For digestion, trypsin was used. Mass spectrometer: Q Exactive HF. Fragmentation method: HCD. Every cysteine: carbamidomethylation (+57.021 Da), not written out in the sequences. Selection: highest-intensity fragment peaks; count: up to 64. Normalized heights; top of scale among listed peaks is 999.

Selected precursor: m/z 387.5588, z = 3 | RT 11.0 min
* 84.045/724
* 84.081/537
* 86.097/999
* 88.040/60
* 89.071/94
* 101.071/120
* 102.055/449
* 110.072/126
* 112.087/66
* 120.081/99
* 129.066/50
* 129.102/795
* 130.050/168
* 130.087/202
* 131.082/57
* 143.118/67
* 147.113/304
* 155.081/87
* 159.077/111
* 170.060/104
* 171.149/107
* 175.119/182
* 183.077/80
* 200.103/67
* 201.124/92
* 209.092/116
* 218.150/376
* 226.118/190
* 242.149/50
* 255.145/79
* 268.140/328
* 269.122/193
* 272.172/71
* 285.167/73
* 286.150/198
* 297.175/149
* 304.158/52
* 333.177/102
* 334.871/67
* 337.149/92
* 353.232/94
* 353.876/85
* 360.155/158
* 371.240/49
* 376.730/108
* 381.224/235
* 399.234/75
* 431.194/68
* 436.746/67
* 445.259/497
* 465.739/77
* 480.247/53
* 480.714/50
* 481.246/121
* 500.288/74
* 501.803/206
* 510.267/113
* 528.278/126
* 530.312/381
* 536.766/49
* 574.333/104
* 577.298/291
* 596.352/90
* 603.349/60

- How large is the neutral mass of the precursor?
  1159.655 Da, the result of (m/z minus 1.00728) times 3.

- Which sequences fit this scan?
  TGLHRGPGLPR (99%)

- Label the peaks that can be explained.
  86.097 imm(L/I) | 110.072 imm(H) | 112.087 imm(R-NH3) | 131.082 a2+ | 159.077 b2+ | 175.119 y1+ | 255.145 y2-NH3+ | 272.172 y2+ | 297.175 y8+++ | 334.871 y9+++ | 353.876 y10+++ | 376.730 y7++ | 436.746 b9-NH3++ | 445.259 b9++ | 501.803 y9++ | 530.312 y10++ | 596.352 y6+